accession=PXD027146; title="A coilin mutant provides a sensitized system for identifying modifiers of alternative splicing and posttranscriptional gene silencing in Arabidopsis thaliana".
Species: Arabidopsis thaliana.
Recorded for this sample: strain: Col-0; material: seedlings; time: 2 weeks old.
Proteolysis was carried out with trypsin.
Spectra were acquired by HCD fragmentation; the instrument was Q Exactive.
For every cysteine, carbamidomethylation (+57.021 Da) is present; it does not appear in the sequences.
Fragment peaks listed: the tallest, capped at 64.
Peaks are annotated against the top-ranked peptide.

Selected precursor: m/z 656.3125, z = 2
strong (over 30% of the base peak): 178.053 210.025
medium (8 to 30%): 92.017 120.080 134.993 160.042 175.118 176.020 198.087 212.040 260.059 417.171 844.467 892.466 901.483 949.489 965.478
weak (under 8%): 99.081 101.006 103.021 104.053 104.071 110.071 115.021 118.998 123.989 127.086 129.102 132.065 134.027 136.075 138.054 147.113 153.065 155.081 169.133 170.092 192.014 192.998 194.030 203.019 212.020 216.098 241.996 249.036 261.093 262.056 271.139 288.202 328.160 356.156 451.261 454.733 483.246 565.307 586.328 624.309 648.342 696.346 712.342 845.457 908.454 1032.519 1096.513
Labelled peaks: y1 175.12 | y2 288.20 | y3 451.26 | y4 565.31 | y5 712.34 | y7 908.45 | y7^2 454.73 | y8 965.48 | y8^2 483.25 | y9 1096.51 | b3 216.10 | y5-64 648.34 | y7-64 844.47 | y8-64 901.48 | y9-64 1032.52 | b3-18 198.09 | precursor-64^2 624.31 | imm(M) 104.05 | imm(Y) 136.08
Possible identities:
1. GSAMGPVM(ox)NYLR	low
2. GSAM(ox)GPVMNYLR	low
The site of the modification is ambiguous.
Source protein: Coilin (COIL, Q8RWK8)
Taxon: Arabidopsis thaliana
Neutral mass: 1310.610 Da